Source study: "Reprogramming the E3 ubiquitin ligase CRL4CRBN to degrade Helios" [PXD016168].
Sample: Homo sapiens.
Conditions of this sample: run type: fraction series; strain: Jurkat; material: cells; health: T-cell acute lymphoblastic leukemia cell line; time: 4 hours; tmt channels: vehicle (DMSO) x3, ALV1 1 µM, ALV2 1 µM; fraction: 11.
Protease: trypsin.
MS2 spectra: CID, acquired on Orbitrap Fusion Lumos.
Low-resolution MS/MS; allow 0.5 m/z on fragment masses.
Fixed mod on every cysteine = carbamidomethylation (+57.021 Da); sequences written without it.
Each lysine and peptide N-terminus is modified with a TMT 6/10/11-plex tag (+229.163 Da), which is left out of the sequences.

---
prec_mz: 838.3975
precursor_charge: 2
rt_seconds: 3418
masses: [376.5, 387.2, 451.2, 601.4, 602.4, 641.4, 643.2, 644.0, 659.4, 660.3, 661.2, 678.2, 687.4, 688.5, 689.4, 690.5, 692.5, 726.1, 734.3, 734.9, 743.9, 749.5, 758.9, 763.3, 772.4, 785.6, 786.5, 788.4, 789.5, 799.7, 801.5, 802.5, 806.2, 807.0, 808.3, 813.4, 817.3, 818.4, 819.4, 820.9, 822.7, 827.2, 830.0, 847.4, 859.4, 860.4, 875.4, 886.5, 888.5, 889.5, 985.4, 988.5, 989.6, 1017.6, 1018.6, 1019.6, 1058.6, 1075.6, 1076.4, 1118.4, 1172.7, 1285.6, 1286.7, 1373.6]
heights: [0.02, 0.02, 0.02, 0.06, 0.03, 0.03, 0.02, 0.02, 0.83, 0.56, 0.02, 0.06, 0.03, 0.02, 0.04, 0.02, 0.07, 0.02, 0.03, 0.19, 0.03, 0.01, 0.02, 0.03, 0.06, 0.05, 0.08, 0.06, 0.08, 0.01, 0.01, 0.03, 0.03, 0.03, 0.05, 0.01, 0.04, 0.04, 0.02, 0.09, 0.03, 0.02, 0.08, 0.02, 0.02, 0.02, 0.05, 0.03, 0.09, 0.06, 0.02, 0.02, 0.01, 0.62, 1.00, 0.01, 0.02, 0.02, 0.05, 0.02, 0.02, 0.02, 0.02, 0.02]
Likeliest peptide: EEISEAEPGGGSLGD (0.85)
Molecular formula: C66[13C]4H111N16[15N]O30 | Monoisotopic mass: 1674.7787 Da | Precursor error: +1.0 ppm | Backbone bonds with an ion: 6 of 14 | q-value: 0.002 | Species: Homo sapiens
Fragment annotation:
- 659.4: y8
- 1017.6: b7
- 888.5: b6
- 789.5: a5
- 788.4: y9
- 889.5: b6 isotope
- 601.4: b3
- 641.4: y8-H2O
- 859.4: y10
- 1075.6: y12
- 988.5: y11
- 1285.6: b11
- 1286.7: b11 isotope
- 860.4: y10 isotope